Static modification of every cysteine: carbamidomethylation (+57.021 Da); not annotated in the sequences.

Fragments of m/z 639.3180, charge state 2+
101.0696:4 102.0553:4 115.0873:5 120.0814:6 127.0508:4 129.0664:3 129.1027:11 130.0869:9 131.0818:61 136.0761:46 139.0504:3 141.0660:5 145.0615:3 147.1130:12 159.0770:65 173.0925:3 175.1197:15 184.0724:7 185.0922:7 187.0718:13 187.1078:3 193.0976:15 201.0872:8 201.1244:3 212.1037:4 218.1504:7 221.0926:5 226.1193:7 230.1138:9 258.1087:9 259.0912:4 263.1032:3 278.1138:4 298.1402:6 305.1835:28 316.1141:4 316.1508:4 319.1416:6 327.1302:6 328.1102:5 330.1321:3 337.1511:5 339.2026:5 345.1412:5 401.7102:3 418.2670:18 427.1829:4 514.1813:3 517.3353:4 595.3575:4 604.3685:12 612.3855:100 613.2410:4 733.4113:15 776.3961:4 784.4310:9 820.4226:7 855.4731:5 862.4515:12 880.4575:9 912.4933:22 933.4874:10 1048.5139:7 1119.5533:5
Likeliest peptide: SAADAEESVISAK - very strong, 99%
Monoisotopic mass: 1276.6147 Da
Precursor mass error: +5.3 ppm
Share of listed intensity explained: 52%
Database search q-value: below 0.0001
From protein: Cytochrome c-type biogenesis protein H TPR domain-containing protein (HMPREF9195_01788, A0AA87NQN6)
Residues: 868-880
Ions assigned: 102.0553 is immonium E, 129.1027 is y(1)-H2O, 130.0869 is y(1)-NH3, 131.0818 is a(2), 141.0660 is b(2)-H2O, 147.1130 is y(1), 159.0770 is b(2), 173.0925 is int(AE-CO), 187.0718 is int(AD), 187.1078 is int(SV), 201.0872 is int(AE), 201.1244 is y(2)-NH3, 212.1037 is b(3)-H2O, 218.1504 is y(2), 230.1138 is b(3), 258.1087 is int(AAD), 259.0912 is int(EE), 298.1402 is int(ESV-H2O), 305.1835 is y(3), 316.1141 is int(DAE), 316.1508 is int(ESV), 327.1302 is b(4)-H2O, 330.1321 is int(AEE), 345.1412 is b(4), 418.2670 is y(4), 517.3353 is y(5), 604.3685 is y(6), 733.4113 is y(7), 862.4515 is y(8), 933.4874 is y(9), 1048.5139 is y(10), 1119.5533 is y(11)
Likely interfering peptide: GSGYGAGDPQLVR (2+, m/z 638.82): 145.0615 is b(2), 175.1197 is y(1), 612.3855 is y(5), 784.4310 is y(7), 855.4731 is y(8), 912.4933 is y(9)

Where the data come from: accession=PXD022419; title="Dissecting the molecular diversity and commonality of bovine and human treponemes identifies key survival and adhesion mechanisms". The sample: material: cell pellet. Digestion: trypsin. Mass spectrometer used: Q Exactive.